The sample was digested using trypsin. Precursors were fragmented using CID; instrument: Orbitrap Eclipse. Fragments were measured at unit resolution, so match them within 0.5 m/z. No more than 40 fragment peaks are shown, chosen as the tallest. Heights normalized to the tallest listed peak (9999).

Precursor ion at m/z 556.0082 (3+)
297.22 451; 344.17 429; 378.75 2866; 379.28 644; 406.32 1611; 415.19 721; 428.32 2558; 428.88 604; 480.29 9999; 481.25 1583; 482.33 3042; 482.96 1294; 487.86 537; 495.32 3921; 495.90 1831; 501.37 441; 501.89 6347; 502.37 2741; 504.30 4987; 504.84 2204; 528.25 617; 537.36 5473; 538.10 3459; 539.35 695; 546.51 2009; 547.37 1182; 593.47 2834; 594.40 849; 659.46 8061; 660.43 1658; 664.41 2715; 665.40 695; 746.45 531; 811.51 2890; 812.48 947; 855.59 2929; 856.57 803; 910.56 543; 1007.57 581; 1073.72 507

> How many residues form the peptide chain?
Its length is 13 residues.

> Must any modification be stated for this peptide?
Yes: a TMTpro tag on the N-terminus.

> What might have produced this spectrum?
[+304.2071]-IGALPVFALPAHR
Posterior probability: 99%

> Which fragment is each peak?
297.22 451 [y5^2]; 344.17 429 [?]; 378.75 2866 [b5^2]; 379.28 644 [?]; 406.32 1611 [y7^2]; 415.19 721 [?]; 428.32 2558 [b6^2]; 428.88 604 [?]; 480.29 9999 [y4]; 481.25 1583 [y4 13C]; 482.33 3042 [?]; 482.96 1294 [?]; 487.86 537 [?]; 495.32 3921 [?]; 495.90 1831 [?]; 501.37 441 [?]; 501.89 6347 [b7^2]; 502.37 2741 [?]; 504.30 4987 [y9^2]; 504.84 2204 [?]; 528.25 617 [?]; 537.36 5473 [b8^2]; 538.10 3459 [?]; 539.35 695 [?]; 546.51 2009 [b3]; 547.37 1182 [?]; 593.47 2834 [y5]; 594.40 849 [y5 13C]; 659.46 8061 [b4]; 660.43 1658 [b4 13C]; 664.41 2715 [y6]; 665.40 695 [y6 13C]; 746.45 531 [b12^2]; 811.51 2890 [y7]; 812.48 947 [y7 13C]; 855.59 2929 [b6]; 856.57 803 [b6 13C]; 910.56 543 [y8]; 1007.57 581 [y9]; 1073.72 507 [b8]

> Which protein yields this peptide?
2,3-dihydroxybenzoate-AMP ligase (KY5_3430, A0A291QA61), residues 113 to 125.